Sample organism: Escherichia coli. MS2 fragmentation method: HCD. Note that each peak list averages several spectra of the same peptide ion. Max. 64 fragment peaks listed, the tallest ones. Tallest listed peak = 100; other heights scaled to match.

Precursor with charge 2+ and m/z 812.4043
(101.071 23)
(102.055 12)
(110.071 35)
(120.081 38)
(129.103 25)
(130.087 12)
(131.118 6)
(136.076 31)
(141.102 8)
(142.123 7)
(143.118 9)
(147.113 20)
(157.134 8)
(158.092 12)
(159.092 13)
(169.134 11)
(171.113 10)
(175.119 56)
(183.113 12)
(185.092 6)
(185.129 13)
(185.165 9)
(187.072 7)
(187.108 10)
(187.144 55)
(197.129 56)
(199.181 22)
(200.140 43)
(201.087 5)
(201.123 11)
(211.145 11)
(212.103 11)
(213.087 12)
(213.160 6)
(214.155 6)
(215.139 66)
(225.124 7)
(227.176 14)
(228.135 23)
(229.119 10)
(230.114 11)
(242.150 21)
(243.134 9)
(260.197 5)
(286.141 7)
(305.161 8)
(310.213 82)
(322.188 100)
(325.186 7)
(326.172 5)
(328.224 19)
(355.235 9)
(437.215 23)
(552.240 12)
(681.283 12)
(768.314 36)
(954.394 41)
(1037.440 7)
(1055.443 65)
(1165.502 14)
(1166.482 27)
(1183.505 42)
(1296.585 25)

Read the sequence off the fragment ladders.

The neutral mass calculated from the precursor m/z 812.4043 and charge 2+ is 1622.794 Da.

y series from the C-terminal end, starting value H2O + H+ (19.018):
y1 175.119: +156.101 = R
y2 322.188: +147.069 = F
y3 437.215: +115.027 = D
y4 552.240: +115.025 = D
y5 681.283: +129.043 = E
y6 768.314: +87.031 = S
y7 954.394: +186.080 = W
y8 1055.443: +101.049 = T
y9 1183.505: +128.062 = Q
y10 1296.585: +113.080 = L/I
Step from the last y ion to MH+: 327.22 = an unassigned stretch

The b series is read from the N-terminus and starts from a proton (1.007):
b2 215.139: +214.132 = possibly L/I + T
b3 328.224: +113.085 = L/I

These singly charged ions give only part of the sequence: <gap 214.132>LLQTWSEDDFR. Read L as L or I.

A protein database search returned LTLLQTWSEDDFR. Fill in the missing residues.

214.132 = LT (calculated 214.132)
Calculated mass 1622.794 Da; observed 1622.794 Da.

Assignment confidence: very high
Matched peaks: 101.071: imm Q, 102.055: imm E, 120.081: imm F, 158.092: y1-NH3, 159.092: imm W, 175.119: y1, 187.144: a2, 197.129: b2-H2O, 199.181: internal-LL-CO, 212.103: internal-QT-H2O, 214.155: internal-LQ-CO, 215.139: b2, 227.176: internal-LL, 230.114: internal-QT, 242.150: internal-LQ, 305.161: y2-NH3, 310.213: b3-H2O, 322.188: y2, 328.224: b3, 355.235: internal-LLQ, 437.215: y3, 552.240: y4, 681.283: y5, 768.314: y6, 954.394: y7, 1037.440: y8-H2O, 1055.443: y8, 1165.502: y9-H2O, 1166.482: y9-NH3, 1183.505: y9, 1296.585: y10